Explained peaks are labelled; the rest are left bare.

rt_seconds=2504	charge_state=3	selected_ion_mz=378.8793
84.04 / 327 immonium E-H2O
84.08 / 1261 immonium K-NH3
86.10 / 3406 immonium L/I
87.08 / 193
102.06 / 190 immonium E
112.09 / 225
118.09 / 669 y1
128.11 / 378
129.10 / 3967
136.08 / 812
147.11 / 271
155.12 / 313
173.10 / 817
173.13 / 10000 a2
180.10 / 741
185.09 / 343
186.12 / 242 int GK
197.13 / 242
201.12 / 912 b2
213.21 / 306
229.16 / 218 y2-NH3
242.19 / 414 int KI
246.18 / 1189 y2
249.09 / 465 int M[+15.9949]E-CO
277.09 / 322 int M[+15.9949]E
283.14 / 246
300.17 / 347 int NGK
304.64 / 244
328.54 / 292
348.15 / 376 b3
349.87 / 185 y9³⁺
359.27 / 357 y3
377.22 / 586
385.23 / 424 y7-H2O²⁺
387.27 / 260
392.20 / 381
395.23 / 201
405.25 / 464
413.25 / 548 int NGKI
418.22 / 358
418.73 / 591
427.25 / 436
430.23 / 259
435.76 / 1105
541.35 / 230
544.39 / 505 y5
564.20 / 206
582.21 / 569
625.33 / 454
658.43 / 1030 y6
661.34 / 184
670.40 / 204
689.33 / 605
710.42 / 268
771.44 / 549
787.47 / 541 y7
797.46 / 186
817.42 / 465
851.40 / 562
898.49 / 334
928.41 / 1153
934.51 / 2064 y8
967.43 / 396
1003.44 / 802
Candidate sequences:
1. SLM[+15.9949]ENGKIKV | 99%
Bond coverage: 8 of 9

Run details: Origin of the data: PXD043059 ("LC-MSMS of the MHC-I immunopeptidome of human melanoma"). Sample species: Homo sapiens. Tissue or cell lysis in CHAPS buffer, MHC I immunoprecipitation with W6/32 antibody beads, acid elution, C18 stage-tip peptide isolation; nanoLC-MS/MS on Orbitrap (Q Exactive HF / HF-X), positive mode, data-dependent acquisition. Peptides analyzed as is, no protease digest.